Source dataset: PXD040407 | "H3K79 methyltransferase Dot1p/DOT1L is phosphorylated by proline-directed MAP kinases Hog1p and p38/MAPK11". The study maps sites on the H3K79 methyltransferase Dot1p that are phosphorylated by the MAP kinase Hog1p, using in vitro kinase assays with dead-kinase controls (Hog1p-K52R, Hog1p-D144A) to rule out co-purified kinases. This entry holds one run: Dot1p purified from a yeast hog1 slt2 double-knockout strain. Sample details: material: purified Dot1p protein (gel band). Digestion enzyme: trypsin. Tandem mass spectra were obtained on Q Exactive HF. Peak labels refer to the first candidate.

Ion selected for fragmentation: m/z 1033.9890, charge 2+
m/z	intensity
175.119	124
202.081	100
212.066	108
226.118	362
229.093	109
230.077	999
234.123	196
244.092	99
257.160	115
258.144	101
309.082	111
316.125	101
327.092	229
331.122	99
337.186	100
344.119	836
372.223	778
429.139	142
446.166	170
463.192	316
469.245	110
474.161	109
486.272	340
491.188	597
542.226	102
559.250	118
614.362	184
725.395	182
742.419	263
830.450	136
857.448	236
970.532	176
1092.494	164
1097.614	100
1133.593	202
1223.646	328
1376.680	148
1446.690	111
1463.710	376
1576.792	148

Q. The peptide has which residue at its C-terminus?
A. That is lysine (K).

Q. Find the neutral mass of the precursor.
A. (m/z − 1.00728) × 2 = 2065.963 Da.

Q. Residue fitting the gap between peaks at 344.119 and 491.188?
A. The step is 147.069; phenylalanine (F) has residue mass 147.068 and matches it.

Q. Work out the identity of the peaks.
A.
| m/z | ion |
|---|---|
| 372.223 | y3 |
| 614.362 | y5 |
| 742.419 | y6 |
| 857.448 | y7 |
| 970.532 | y8 |
| 1133.593 | y9 |
| 1376.680 | y11 |
| 1463.710 | y12 |
| 1576.792 | y13 |
| 230.077 | b2 |
| 344.119 | b3 |
| 491.188 | b4 |
| 257.160 | y2-H2O |
| 258.144 | y2-NH3 |
| 725.395 | y6-NH3 |
| 1446.690 | y12-NH3 |
| 212.066 | b2-H2O |
| 327.092 | b3-NH3 |
| 474.161 | b4-NH3 |
| 202.081 | a2 |
| 316.125 | a3 |
| 463.192 | a4 |
| 226.118 | int(PQ) |
| 229.093 | int(NN) |
| 244.092 | int(NE) |
| 331.122 | int(SNE) |

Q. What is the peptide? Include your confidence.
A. DNNFLSNEYLDQKNPQK
Match probability: 99%